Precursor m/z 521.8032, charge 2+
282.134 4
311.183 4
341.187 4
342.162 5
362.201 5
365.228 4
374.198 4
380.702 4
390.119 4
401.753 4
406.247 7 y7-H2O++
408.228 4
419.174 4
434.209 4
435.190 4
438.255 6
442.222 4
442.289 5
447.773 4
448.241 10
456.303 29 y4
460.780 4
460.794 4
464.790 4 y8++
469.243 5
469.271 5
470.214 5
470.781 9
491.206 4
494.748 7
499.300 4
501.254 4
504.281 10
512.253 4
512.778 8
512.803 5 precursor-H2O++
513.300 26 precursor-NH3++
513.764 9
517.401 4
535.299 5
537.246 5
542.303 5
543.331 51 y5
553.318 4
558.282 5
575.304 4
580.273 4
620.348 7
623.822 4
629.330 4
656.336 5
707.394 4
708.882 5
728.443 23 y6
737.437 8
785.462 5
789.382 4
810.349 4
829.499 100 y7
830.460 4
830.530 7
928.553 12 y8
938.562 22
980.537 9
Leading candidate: NVTK[Carbamidomethyl]SPALR (0.90)
Molecular formula: C44H79N15O14
Mass error: -1.2 ppm
Matched intensity: 47%
Bonds covered: 5 of 8
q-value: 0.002
Observed mass: 1041.592 Da
Order not fixed by the main ion series: P6-R9

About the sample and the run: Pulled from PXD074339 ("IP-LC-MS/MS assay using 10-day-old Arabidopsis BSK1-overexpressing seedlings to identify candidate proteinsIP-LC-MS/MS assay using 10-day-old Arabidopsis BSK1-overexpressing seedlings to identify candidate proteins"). The sample derives from Arabidopsis thaliana. Recorded for this sample: material: seedlings; time: 10 days; extract: anti-GFP immunoprecipitation. Proteolysis: trypsin. Recorded with CID fragmentation (instrument: timsTOF Pro).